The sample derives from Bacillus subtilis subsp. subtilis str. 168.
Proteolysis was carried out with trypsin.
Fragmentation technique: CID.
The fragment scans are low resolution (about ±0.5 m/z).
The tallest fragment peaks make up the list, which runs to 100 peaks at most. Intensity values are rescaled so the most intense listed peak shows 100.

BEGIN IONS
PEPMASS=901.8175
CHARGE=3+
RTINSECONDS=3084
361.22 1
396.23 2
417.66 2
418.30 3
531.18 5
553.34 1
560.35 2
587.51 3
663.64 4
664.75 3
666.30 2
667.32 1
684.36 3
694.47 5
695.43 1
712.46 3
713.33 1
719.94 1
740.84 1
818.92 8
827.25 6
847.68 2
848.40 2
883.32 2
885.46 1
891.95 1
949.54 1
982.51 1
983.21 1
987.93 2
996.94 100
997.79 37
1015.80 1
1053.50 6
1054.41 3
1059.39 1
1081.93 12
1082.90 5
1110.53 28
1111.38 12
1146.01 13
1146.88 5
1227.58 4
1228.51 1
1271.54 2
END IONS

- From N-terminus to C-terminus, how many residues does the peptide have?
  Length: 24 residues.

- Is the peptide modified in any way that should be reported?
  The answer is no.

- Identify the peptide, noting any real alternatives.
  YSYAGGIPLETLIPKERIDAIVER, probability 0.99

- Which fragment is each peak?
  587.51: y5
663.64: y11++
827.25: y14++
996.94: y17++
1053.50: y18++
1081.93: y19++
1110.53: y20++
1146.01: y21++
1227.58: y22++
847.68: y23+++
712.46: b7
694.47: b7-H2O
818.92: y22+++ or y14-NH3++
695.43: b7-H2O M+1
713.33: b7 M+1

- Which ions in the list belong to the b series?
  b7.